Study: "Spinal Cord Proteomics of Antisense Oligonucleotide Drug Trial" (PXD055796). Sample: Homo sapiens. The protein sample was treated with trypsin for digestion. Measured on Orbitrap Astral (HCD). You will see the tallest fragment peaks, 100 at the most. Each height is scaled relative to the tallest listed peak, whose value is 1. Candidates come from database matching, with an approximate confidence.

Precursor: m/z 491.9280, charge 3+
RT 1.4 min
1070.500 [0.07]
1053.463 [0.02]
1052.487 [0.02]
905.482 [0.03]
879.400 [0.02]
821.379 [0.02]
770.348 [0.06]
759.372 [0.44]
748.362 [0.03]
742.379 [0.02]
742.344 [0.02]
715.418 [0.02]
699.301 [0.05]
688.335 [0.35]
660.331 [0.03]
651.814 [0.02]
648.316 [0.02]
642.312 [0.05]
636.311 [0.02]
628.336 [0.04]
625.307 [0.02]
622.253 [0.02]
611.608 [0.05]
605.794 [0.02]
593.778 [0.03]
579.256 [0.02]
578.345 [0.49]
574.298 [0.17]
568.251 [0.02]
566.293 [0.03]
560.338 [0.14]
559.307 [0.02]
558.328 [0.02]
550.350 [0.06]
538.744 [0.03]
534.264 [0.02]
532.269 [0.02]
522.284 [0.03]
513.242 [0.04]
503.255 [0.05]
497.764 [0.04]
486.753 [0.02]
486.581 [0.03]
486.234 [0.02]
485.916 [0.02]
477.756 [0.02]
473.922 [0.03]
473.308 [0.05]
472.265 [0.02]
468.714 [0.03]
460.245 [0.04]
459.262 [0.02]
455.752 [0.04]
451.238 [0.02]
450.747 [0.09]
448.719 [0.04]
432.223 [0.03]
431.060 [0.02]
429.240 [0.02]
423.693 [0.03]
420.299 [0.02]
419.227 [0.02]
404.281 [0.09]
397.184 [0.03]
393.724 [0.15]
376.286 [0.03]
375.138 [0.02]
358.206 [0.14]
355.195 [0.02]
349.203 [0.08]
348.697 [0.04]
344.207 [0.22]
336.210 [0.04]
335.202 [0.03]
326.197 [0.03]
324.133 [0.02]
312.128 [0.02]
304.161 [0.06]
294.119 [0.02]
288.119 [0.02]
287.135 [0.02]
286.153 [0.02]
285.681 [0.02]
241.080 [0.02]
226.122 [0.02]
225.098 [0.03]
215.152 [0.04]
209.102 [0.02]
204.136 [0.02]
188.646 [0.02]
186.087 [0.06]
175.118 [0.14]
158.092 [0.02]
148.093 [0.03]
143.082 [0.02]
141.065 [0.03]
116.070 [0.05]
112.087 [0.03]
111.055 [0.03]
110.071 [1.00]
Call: (+304.21)-VSSHANAAQER - high
Modified residues: a TMTpro tag on the N-terminus | Elemental formula: C54[13C]7H101N19[15N]2O21 | Calculated monoisotopic mass: 1472.7656 Da | Mass error: -2.4 ppm | Intensity explained: 67% | Bond coverage: 9 of 10 | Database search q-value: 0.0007 | Protein match: Caveolae-associated protein 3 (CAVIN3, Q969G5) | Neutral mass: 1472.762 Da | Order not shown by the fragments: none
Peak annotations: 175.118: y(1), 304.161: y(2), 432.223: y(3), 503.255: y(4), 574.298: y(5), 688.335: y(6), 759.372: y(7), 448.719: y(8)(2+), 1070.500: y(10), 404.281: b(1), 578.345: b(3), 358.206: b(4)(2+), 393.724: b(5)(2+), 450.747: b(6)(2+), 158.092: y(1)-17, 286.153: y(2)-18, 287.135: y(2)-17, 486.234: y(4)-17, 742.344: y(7)-17, 879.400: y(8)-17, 1052.487: y(10)-18, 1053.463: y(10)-17, 473.308: b(2)-18, 560.338: b(3)-18, 349.203: b(4)-18(2+), 376.286: a(1), 550.350: a(3), 143.082: int(AA), 186.087: int(AN), 209.102: int(HA), 225.098: int(SH), 294.119: int(SSH-18), 312.128: int(SSH), 110.071: imm(H), 112.087: imm(R-17)